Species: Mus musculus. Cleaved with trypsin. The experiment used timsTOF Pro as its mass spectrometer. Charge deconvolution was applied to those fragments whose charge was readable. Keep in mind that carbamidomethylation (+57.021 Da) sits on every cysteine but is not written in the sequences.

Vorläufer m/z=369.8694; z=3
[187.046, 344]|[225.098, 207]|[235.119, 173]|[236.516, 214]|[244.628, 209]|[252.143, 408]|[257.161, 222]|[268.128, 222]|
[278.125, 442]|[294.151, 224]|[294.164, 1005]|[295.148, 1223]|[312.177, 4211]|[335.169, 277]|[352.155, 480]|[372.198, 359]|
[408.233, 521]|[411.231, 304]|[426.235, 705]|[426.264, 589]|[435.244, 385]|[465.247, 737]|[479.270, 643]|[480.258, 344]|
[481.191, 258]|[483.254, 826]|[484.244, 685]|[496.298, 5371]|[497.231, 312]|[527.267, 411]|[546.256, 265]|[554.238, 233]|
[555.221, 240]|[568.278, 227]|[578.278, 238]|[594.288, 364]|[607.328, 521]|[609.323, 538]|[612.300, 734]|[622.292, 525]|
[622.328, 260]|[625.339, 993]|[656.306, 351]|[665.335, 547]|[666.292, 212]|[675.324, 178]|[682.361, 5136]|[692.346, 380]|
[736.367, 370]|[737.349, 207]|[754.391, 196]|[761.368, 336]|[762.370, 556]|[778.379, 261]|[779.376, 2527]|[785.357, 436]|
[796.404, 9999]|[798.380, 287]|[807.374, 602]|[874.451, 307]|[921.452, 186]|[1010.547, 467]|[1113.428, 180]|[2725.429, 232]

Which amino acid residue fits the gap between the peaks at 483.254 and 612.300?
The gap is 129.046, which matches glutamate (E), residue mass 129.043.

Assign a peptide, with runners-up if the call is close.
#1 PTINGEAIHR [99%]

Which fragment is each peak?
294.164 y2-H2O, 295.148 y2-NH3, 312.177 y2, 408.233 y3-NH3, 426.235 b4, 465.247 b5-H2O, 479.270 y4-NH3, 483.254 b5, 496.298 y4, 594.288 b6-H2O, 607.328 y5-H2O, 612.300 b6, 625.339 y5, 682.361 y6, 779.376 y7-NH3, 796.404 y7